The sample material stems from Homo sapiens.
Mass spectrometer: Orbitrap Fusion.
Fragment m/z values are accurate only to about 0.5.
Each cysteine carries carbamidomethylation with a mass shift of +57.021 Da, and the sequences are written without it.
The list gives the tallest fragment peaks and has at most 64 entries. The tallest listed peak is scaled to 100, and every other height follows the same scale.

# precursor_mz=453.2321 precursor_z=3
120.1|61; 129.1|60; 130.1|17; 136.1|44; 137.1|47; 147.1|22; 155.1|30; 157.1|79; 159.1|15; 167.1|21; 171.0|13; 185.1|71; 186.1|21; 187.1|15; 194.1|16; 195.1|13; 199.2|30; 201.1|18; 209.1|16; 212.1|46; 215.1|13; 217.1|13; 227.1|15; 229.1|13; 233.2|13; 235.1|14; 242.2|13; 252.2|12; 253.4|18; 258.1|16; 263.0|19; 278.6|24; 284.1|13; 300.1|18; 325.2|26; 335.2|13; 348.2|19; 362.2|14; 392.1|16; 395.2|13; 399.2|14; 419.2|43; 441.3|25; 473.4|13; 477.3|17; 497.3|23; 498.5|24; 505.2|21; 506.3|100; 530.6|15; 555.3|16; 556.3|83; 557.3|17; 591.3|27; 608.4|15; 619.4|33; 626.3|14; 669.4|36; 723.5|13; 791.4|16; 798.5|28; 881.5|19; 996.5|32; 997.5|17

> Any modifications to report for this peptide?
Yes. What should be reported: oxidation on M5 and a heavy SILAC label on R11.

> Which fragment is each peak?
348.2 -> y2 | 419.2 -> y3 | 556.3 -> y4 | 669.4 -> y5 | 335.2 -> y5++ | 798.5 -> y6 | 473.4 -> y7++ | 395.2 -> b4-H2O | 157.1 -> a2 | 167.1 -> b2-H2O or y1-H2O | 185.1 -> y1 or b2 | 136.1 -> immonium Y | 557.3 -> y4 13C

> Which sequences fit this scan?
LALDM[Oxidation]EIHAYR[Label:13C(6)15N(4)]
Chance of being right: 99%
Other candidates: none